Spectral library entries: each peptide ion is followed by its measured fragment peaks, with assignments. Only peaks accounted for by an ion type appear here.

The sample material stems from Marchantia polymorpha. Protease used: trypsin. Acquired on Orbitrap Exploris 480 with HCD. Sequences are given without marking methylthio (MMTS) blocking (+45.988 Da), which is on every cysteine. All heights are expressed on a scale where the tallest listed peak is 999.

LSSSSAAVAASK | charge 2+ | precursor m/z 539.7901
• 129.102 (300) [y1-H2O]
• 130.086 (118) [y1-NH3]
• 131.081 (199) [internal-SA-CO]
• 143.081 (80) [internal-AA]
• 147.076 (249) [internal-SS-CO]
• 147.113 (185) [y1]
• 157.061 (142) [internal-SS-H2O]
• 159.076 (215) [internal-SA]
• 173.128 (999) [a2]
• 175.071 (165) [internal-SS]
• 183.113 (287) [b2-H2O]
• 201.123 (579) [b2]
• 230.114 (72) [internal-SAA]
• 234.145 (260) [y2]
• 242.150 (145) [internal-AAV]
• 270.144 (228) [b3-H2O]
• 305.181 (261) [y3]
• 313.186 (126) [internal-AAVA]
• 329.182 (102) [internal-SAAV]
• 343.696 (59) [y8-H2O 2+]
• 376.218 (723) [y4]
• 475.287 (454) [y5]
• 546.324 (470) [y6]
• 617.361 (420) [y7]
• 704.393 (494) [y8]
• 791.425 (451) [y9]
• 860.443 (100) [y10-H2O]
• 878.456 (838) [y10]
• 947.479 (85) [y11-H2O]
• 965.488 (875) [y11]
Certainty: 0.99

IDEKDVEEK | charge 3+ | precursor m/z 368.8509
• 129.102 (999) [y1-H2O]
• 130.086 (270) [y1-NH3]
• 147.113 (414) [y1]
• 201.123 (52) [a2]
• 229.118 (42) [b2]
• 258.144 (256) [y2-H2O]
• 276.155 (240) [y2]
• 344.144 (45) [internal-DVE]
• 355.161 (81) [internal-DEK-H2O]
• 365.684 (53) [y6-NH3 2+]
• 373.173 (38) [internal-DEK]
• 374.200 (68) [y6 2+]
• 387.187 (140) [y3-H2O]
• 405.198 (83) [y3]
• 429.713 (207) [y7-H2O 2+]
• 438.719 (59) [y7 2+]
• 472.240 (39) [internal-EKDV]
• 487.721 (34) [y8-NH3 2+]
• 488.196 (114) [internal-DEKD]
• 496.232 (140) [y8 2+]
• 504.266 (130) [y4]
• 583.273 (34) [b5-H2O]
• 601.281 (71) [b5]
• 619.292 (349) [y5]
• 747.387 (183) [y6]
Certainty: 0.99

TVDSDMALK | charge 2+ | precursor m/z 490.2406
• 129.102 (65) [y1-H2O]
• 130.086 (32) [y1-NH3]
• 147.113 (79) [y1]
• 173.128 (999) [a2]
• 201.123 (92) [b2]
• 260.196 (101) [y2]
• 300.082 (24) [internal-DSD-H2O]
• 318.093 (87) [internal-DSD]
• 318.113 (21) [internal-DMA]
• 331.233 (48) [y3]
• 334.106 (17) [internal-SDM]
• 405.145 (25) [internal-SDMA]
• 449.133 (55) [internal-DSDM]
• 462.276 (49) [y4]
• 761.351 (32) [y7-H2O]
• 779.358 (342) [y7]
• 878.429 (40) [y8]
Certainty: 0.99

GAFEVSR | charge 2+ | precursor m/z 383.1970
• 120.081 (999) [Imm-F]
• 129.066 (107) [b2]
• 158.092 (40) [y1-NH3]
• 175.119 (129) [y1]
• 187.107 (13) [internal-VS]
• 191.118 (50) [internal-AF-CO]
• 219.112 (13) [internal-AF]
• 245.124 (84) [y2-NH3]
• 249.123 (159) [internal-FE-CO]
• 262.151 (112) [y2]
• 276.134 (24) [b3]
• 277.118 (120) [internal-FE]
• 310.162 (13) [y5-H2O 2+]
• 319.169 (26) [y5 2+]
• 343.209 (19) [y3-H2O]
• 344.192 (26) [y3-NH3]
• 361.219 (439) [y3]
• 374.193 (15) [prec-H2O 2+]
• 472.251 (99) [y4-H2O]
• 490.261 (544) [y4]
• 619.318 (15) [y5-H2O]
• 620.303 (13) [y5-NH3]
• 637.329 (330) [y5]
Certainty: 0.99